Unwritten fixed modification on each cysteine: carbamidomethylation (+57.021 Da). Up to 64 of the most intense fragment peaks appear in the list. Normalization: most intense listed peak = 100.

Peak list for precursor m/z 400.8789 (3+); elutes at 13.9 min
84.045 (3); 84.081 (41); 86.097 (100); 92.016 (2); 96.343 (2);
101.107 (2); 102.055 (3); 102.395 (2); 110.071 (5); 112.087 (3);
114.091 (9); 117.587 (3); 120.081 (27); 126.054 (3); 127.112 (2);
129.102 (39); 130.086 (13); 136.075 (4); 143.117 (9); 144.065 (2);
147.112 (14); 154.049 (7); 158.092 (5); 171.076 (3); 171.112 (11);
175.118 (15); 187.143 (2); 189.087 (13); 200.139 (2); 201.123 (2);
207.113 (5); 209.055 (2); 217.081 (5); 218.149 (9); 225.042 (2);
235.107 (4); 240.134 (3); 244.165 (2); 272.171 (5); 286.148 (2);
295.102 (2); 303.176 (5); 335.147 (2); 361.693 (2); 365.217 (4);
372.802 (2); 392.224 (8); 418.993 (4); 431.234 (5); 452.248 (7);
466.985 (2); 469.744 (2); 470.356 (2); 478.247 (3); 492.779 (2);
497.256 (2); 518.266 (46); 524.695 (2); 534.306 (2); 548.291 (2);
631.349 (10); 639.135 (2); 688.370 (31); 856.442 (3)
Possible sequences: {"SEKKEFSFAK": "99%"}
Elemental formula: C55H85N13O17
Error: -3.1 ppm
Share of listed intensity explained: 35%
Backbone bonds with an ion: 5 of 9
From protein: Rhamnogalacturonan lyase domain-containing protein (NITMOv2_3655, A0A0K2GHF5)
Species: Nitrospira moscoviensis
Order taken from the database: S1-E2, K3-F6
Annotation: y1 147.112 | y2 218.149 | y3 365.217 | y4 452.248 | y8++ 492.779 | b2 217.081 | y1-H2O 129.102 | y1-NH3 130.086 | y2-H2O 200.139 | y2-NH3 201.123 | y9-H2O++ 548.291 | a2 189.087 | E-H2O immonium 84.045 | K-NH3 immonium 84.081 | K immonium 101.107 | E immonium 102.055 | F immonium 120.081

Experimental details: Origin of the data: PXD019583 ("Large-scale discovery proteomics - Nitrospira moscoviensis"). Sample from Nitrospira moscoviensis. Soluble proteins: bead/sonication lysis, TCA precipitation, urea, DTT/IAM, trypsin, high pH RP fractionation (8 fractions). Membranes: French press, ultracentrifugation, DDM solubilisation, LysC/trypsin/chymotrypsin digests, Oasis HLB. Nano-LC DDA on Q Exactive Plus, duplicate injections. Sample details: run type: fraction series; strain: M-1; genome: NZ_CP011801.1; material: cells; medium: NOB mineral salts medium with nitrite; setting: membrane bioreactor, steady state; extract: soluble protein fraction, high pH reversed-phase fractionated; fraction: high pH fraction 3. Proteolysis was carried out with trypsin.